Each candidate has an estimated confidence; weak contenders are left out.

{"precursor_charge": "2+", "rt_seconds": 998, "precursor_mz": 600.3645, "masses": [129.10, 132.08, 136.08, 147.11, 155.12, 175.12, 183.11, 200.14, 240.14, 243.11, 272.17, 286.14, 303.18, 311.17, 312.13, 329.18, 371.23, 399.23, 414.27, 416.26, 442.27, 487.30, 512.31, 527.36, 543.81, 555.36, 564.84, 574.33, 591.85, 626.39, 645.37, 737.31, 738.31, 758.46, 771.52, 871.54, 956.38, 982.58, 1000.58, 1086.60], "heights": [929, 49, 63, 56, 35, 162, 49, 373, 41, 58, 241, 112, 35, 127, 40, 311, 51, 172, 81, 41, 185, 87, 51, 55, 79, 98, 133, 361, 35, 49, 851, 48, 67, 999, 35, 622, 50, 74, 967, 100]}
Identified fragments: y1 175.12, b2-17 183.11, b2 200.14, y2 303.18, b3-18 311.17, b3 329.18, internal-KEI 371.23, a4 414.27, y3 416.26, b4 442.27, y4 487.30, a5 527.36, b5 555.36, y10^2 564.84, y5 574.33, b6 626.39, y6 645.37, y7 758.46, y8 871.54, y9-18 982.58, y9 1000.58
Peptide matches:
* AKEILASAIQR [99%]
Elemental formula: C52H94N16O16
Precursor error: +9.2 ppm
Bonds covered: 10 of 10
Species: Nitratidesulfovibrio vulgaris
Residues the ladder does not order: none

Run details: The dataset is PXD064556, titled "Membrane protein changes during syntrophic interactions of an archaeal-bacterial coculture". Species listed for the study: Nitratidesulfovibrio vulgaris str. Hildenborough and Methanococcus maripaludis S2. Proteins were subjected to digestion with trypsin. Instrument: Orbitrap Exploris 480 (fragmentation by HCD).